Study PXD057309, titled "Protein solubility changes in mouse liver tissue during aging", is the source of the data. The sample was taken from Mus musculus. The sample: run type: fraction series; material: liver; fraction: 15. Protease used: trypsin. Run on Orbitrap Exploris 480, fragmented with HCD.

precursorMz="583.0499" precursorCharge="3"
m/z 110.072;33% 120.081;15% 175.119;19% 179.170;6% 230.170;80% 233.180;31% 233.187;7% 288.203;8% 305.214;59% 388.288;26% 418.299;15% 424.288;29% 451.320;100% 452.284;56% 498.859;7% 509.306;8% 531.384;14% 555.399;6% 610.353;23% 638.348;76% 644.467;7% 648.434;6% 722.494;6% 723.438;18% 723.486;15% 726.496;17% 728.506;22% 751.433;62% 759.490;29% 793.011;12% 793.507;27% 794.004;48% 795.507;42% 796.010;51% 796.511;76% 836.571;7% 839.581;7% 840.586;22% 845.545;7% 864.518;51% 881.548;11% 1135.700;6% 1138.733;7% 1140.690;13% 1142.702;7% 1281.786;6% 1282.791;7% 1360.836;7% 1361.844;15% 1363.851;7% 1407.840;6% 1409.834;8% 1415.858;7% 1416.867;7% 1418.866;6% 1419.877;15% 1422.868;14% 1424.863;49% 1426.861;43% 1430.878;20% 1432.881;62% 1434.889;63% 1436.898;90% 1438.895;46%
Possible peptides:
#1 [TMTpro]-FLEGK[TMTpro]IK[TMTpro] | 0.40
#2 [TMTpro]-FVEAIK[TMTpro]K[TMTpro] | 0.20
Interpreted peaks, taking the likeliest candidate: 120.081 imm(F), 305.214 tag ion, 424.288 a1, 451.320 y1, 452.284 b1, 498.859 y3²⁺, 648.434 y6²⁺, 723.438 a4, 751.433 b4